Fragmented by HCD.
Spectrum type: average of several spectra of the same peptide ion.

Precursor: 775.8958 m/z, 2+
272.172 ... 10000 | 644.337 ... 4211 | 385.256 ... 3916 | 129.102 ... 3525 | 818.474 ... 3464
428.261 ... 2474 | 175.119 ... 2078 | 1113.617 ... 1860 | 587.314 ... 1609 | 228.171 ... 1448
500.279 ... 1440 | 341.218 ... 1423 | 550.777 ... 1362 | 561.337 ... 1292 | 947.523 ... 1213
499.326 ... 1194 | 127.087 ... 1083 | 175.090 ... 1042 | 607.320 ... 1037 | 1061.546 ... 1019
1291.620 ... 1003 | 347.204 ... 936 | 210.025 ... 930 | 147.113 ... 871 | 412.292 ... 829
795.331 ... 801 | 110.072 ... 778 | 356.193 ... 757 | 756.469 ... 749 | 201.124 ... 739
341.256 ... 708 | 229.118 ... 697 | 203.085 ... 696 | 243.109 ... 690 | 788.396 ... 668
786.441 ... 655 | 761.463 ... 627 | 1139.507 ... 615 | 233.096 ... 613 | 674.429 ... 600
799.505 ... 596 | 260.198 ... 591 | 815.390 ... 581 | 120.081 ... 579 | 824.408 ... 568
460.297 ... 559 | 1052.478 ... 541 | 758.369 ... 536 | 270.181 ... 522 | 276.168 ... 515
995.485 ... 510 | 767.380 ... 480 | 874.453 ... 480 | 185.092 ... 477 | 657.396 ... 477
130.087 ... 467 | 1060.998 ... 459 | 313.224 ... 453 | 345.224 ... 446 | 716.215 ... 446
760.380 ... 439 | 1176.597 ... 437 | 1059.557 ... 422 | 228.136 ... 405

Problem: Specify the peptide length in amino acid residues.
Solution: 15 amino acid residues.

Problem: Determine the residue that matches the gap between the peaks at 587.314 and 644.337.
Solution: Gap: 57.023 | Match: glycine (G) | Residue mass: 57.021

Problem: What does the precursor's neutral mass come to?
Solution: 1549.777 Da, the result of (m/z minus 1.00728) times 2.

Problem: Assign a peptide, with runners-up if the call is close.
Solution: VKIASSGLC[+47.9847]GSDLPR, fairly confident

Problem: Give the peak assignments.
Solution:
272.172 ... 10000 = y2 | 644.337 ... 4211 = y6 | 385.256 ... 3916 = y3 | 129.102 ... 3525 = unknown | 818.474 ... 3464 = unknown
428.261 ... 2474 = unknown | 175.119 ... 2078 = y1 | 1113.617 ... 1860 = unknown | 587.314 ... 1609 = y5 | 228.171 ... 1448 = b2
500.279 ... 1440 = y4 | 341.218 ... 1423 = unknown | 550.777 ... 1362 = unknown | 561.337 ... 1292 = unknown | 947.523 ... 1213 = unknown
499.326 ... 1194 = b5 | 127.087 ... 1083 = unknown | 175.090 ... 1042 = unknown | 607.320 ... 1037 = unknown | 1061.546 ... 1019 = unknown
1291.620 ... 1003 = unknown | 347.204 ... 936 = unknown | 210.025 ... 930 = unknown | 147.113 ... 871 = unknown | 412.292 ... 829 = b4
795.331 ... 801 = y7 | 110.072 ... 778 = unknown | 356.193 ... 757 = unknown | 756.469 ... 749 = b8 | 201.124 ... 739 = internal-DL-CO
341.256 ... 708 = b3 | 229.118 ... 697 = internal-DL | 203.085 ... 696 = unknown | 243.109 ... 690 = unknown | 788.396 ... 668 = unknown
786.441 ... 655 = unknown | 761.463 ... 627 = unknown | 1139.507 ... 615 = y11 | 233.096 ... 613 = unknown | 674.429 ... 600 = unknown
799.505 ... 596 = unknown | 260.198 ... 591 = unknown | 815.390 ... 581 = unknown | 120.081 ... 579 = unknown | 824.408 ... 568 = unknown
460.297 ... 559 = unknown | 1052.478 ... 541 = y10 | 758.369 ... 536 = unknown | 270.181 ... 522 = unknown | 276.168 ... 515 = unknown
995.485 ... 510 = unknown | 767.380 ... 480 = p-NH3++ | 874.453 ... 480 = unknown | 185.092 ... 477 = unknown | 657.396 ... 477 = unknown
130.087 ... 467 = unknown | 1060.998 ... 459 = unknown | 313.224 ... 453 = internal-KIA | 345.224 ... 446 = unknown | 716.215 ... 446 = unknown
760.380 ... 439 = unknown | 1176.597 ... 437 = unknown | 1059.557 ... 422 = unknown | 228.136 ... 405 = unknown

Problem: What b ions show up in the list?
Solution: b2, b3, b4, b5 and b8.

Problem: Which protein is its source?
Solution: Galactitol 1-phosphate 5-dehydrogenase (gatD, P0A9S3), residues 30 to 44.

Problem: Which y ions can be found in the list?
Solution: y1, y2, y3, y4, y5, y6, y7, y10 and y11.